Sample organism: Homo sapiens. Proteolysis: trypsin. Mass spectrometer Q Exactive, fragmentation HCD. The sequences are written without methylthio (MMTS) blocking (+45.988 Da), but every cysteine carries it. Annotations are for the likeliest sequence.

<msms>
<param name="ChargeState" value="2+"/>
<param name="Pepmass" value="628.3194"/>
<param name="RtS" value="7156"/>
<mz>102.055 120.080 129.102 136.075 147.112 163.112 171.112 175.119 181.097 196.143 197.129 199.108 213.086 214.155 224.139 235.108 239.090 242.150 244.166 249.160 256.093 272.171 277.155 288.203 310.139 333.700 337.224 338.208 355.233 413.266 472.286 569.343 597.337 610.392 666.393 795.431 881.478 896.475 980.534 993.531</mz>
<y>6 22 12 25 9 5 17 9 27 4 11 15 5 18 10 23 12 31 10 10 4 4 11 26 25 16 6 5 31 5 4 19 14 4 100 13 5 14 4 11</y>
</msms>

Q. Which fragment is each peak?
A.
m/z 175.119: y1 +R
m/z 272.171: y2 +P
m/z 472.286: y4 +SL
m/z 569.343: y5 +P
m/z 666.393: y6 +P
m/z 333.700: y6++
m/z 795.431: y7 +E
m/z 896.475: y8 +T
m/z 993.531: y9 +P
m/z 235.108: a2
m/z 102.055: immonium E
m/z 120.080: immonium F

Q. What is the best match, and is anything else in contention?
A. DFPTEPPSLPR
Posterior probability: 0.99

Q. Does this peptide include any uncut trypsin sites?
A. No missed cleavages.

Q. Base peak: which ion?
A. m/z 666.393 corresponds to y6, i.e. the last 6 residues (PPSLPR), charge 1+.